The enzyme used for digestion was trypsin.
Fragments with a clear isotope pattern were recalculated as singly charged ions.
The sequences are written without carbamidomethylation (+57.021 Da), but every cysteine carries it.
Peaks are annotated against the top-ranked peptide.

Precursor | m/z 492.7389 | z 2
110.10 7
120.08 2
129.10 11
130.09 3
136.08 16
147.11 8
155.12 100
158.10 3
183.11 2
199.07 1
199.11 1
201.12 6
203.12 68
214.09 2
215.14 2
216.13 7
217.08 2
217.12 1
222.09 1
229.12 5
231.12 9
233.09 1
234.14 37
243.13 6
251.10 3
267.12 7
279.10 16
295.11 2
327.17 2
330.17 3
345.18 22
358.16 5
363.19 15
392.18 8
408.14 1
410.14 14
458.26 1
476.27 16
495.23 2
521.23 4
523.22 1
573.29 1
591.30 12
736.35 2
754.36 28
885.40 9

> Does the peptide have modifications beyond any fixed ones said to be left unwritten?
No reportable modification.

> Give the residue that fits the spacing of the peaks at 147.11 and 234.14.
Subtraction gives 87.03, which matches the residue mass of serine (S) (87.03).

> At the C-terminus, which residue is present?
Lysine, K.

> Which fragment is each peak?
147.11 y1 +K; 234.14 y2 +S; 363.19 y3 +E; 476.27 y4 +I; 591.30 y5 +D; 754.36 y6 +Y; 885.40 y7 +M; 231.12 b2 +VM; 129.10 y1-H2O; 130.09 y1-NH3; 216.13 y2-H2O; 217.12 y2-NH3; 345.18 y3-H2O; 458.26 y4-H2O; 573.29 y5-H2O; 736.35 y6-H2O; 203.12 a2; 199.07 internal ES-H2O; 201.12 internal DI-CO; 215.14 internal IE-CO; 217.08 internal ES; 229.12 internal DI; 243.13 internal IE; 251.10 internal YD-CO; 267.12 internal MY-CO; 279.10 internal YD; 295.11 internal MY; 330.17 internal IES; 358.16 internal DIE; 392.18 internal YDI; 410.14 internal MYD; 521.23 internal YDIE; 523.22 internal MYDI; 136.08 immonium Y

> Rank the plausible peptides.
VMYDIESK
Certainty: 99%
Alternative assignments: none in contention

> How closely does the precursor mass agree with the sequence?
With a calculated m/z of 492.7390, the error comes to -0.1 ppm.

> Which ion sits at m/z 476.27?
Peak m/z 476.27 -> y4: the last 4 residues (IESK), charge 1+.